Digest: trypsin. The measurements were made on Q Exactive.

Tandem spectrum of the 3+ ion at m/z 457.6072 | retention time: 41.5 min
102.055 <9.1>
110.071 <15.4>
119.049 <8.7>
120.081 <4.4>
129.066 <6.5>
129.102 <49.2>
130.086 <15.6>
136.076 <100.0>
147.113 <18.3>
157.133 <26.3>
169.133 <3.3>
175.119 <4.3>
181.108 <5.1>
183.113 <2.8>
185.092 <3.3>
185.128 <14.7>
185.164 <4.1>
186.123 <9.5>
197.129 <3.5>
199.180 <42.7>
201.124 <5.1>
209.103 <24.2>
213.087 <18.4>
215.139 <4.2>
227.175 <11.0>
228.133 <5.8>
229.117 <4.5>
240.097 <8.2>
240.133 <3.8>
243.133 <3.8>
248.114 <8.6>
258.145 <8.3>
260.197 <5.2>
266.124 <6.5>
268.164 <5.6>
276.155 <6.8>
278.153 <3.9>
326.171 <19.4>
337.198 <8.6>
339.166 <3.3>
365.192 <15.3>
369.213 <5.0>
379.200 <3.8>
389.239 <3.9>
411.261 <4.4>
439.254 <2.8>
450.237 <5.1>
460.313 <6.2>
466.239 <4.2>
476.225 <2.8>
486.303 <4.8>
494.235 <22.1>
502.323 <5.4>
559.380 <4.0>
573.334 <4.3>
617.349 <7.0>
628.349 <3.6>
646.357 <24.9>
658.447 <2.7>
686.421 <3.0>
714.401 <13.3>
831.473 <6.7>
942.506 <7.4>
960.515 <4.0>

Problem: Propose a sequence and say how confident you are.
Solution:
- LLALEGKPVATMK: 0.99

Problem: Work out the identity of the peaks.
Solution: 102.06 [Imm-E], 129.10 [y1-H2O], 130.09 [y1-NH3], 147.11 [y1], 199.18 [a2], 227.18 [b2], 268.16 [PVA internal], 278.15 [y2], 369.21 [PVAT internal], 379.20 [y3], 450.24 [y4], 628.35 [y6-H2O], 646.36 [y6], 831.47 [y8], 942.51 [y9-H2O], 960.52 [y9]
Likely co-fragmented peptide: HAGVEYPDLIEK [z=3] - 209.10 [b2], 266.12 [b3], 276.16 [y2], 365.19 [b4], 389.24 [y3], 494.24 [b5], 502.32 [y4], 617.35 [y5], 714.40 [y6]